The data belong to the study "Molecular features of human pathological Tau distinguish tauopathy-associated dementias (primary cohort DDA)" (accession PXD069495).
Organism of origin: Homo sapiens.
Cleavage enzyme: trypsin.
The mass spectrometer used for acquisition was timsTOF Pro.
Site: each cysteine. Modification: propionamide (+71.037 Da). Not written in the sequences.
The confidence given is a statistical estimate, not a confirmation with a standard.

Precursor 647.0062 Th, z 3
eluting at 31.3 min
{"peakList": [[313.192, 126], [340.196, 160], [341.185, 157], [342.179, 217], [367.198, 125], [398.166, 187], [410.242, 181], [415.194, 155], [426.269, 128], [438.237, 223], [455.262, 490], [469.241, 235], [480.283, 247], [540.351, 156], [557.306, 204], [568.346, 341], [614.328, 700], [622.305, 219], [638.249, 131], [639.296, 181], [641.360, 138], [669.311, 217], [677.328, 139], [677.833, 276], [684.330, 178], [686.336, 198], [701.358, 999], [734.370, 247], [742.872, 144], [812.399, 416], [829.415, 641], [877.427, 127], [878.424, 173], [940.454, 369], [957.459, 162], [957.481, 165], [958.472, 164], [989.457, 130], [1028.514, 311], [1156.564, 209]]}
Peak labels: 557.306 is y5, 614.328 is y6, 701.358 is y7, 829.415 is y8, 957.481 is y9, 1028.514 is y10, 1156.564 is y11, 622.305 is y12²⁺, 686.336 is y13²⁺, 742.872 is y14²⁺, 342.179 is b4, 455.262 is b5, 568.346 is b6, 340.196 is y3-H2O, 341.185 is y3-NH3, 469.241 is y4-NH3, 684.330 is y7-NH3, 812.399 is y8-NH3, 940.454 is y9-NH3, 677.328 is y13-H2O²⁺, 734.370 is y14-NH3²⁺, 438.237 is b5-NH3, 540.351 is a6, 415.194 is int QSQA, 426.269 is int AQLL
Best hit: AAAQLLQSQAQQSGAQQT(-h2o)K
Confidence: fairly high, 85%
Competing matches: anything else [very low, 15%]
PTMs: dehydration on T18; Molecular formula: C80H135N27O29; Error: +2.5 ppm; Intensity explained: 74%; Bond coverage: 11 of 18; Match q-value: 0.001; Organism: Homo sapiens; Stretches of unproven order: A1-Q4, A15-K19